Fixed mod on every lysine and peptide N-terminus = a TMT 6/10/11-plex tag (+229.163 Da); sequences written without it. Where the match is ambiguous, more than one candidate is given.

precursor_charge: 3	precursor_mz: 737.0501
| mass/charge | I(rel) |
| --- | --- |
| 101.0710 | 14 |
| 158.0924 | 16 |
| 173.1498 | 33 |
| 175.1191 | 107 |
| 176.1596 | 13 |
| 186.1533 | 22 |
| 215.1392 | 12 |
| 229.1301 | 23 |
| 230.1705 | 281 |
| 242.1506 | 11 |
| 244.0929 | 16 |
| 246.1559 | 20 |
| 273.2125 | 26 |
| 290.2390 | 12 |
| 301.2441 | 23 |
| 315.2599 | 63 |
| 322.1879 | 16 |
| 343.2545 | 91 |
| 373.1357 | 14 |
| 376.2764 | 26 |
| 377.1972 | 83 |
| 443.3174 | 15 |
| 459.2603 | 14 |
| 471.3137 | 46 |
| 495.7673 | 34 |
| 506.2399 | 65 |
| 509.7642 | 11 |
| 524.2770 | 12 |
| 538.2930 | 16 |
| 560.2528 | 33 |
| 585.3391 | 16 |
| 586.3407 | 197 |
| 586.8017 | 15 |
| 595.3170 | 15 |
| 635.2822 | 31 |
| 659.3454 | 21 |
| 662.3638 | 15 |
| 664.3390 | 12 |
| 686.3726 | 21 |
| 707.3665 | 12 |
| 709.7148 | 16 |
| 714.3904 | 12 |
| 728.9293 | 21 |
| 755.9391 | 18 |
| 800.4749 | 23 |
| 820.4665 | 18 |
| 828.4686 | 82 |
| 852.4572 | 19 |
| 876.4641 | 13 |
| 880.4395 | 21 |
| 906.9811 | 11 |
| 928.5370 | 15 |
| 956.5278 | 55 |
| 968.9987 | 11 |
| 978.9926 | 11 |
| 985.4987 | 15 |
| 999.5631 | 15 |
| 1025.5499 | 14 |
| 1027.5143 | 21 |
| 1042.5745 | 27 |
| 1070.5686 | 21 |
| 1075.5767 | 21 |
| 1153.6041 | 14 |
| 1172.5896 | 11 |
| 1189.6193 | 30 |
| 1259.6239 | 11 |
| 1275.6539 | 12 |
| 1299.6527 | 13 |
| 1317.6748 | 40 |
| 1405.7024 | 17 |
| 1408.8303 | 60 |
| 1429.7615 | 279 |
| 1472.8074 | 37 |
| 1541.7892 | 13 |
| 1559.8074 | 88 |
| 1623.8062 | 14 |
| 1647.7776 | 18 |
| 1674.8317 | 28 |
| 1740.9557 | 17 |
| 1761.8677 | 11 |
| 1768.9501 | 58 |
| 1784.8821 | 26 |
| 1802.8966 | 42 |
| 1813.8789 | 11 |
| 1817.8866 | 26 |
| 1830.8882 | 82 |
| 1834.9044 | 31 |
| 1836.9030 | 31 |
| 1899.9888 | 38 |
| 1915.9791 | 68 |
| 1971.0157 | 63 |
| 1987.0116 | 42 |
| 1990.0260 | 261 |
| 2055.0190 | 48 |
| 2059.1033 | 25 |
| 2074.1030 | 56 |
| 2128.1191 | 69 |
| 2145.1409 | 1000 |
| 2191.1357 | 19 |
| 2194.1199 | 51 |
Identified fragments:
- y_1 +R, 175.1191
- y_2 +A, 246.1559
- y_3 +M, 377.1972
- y_4 +E, 506.2399
- y_5 +E, 635.2822
- y_11, 1623.8062
- b_1 +L, 343.2545
- b_2 +Q, 471.3137
- b_3 +D, 586.3407
- b_5 +EI, 828.4686
- b_6 +Q, 956.5278
- b_7 +N, 1070.5686
- b_10^2 +M(ox)KE, 852.4572
- y_1-NH3, 158.0924
- y_2-NH3, 229.1301
- y_7-CH4SO, 1075.5767
- y_8-CH4SO, 1189.6193
- y_9-CH4SO, 1317.6748
- y_11-CH4SO, 1559.8074
- y_12-CH4SO, 1674.8317
- y_13-CH4SO, 1802.8966
- b_8-CH4SO, 1153.6041
- b_11-CH4SO, 1768.9501
- b_12-CH4SO, 1899.9888
- a_1, 315.2599
- a_2, 443.3174
- a_5, 800.4749
- a_6, 928.5370
- a_7, 1042.5745
- Imm-Q, 101.0710
- tag ion, 230.1705
Peptide: LQDEIQNM(ox)KEEMAR
Certainty: firm
Modifications: oxidation on M8; Molecular formula: C86[13C]8H159N23[15N]2O31S2; Theoretical neutral mass: 2208.1284 Da; Precursor error: +0.0 ppm; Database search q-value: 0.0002

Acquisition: The analysed material came from Canis lupus familiaris. The sample: strain: MDCK-II. Enzyme used for proteolysis: trypsin. Measured on Orbitrap Fusion Lumos.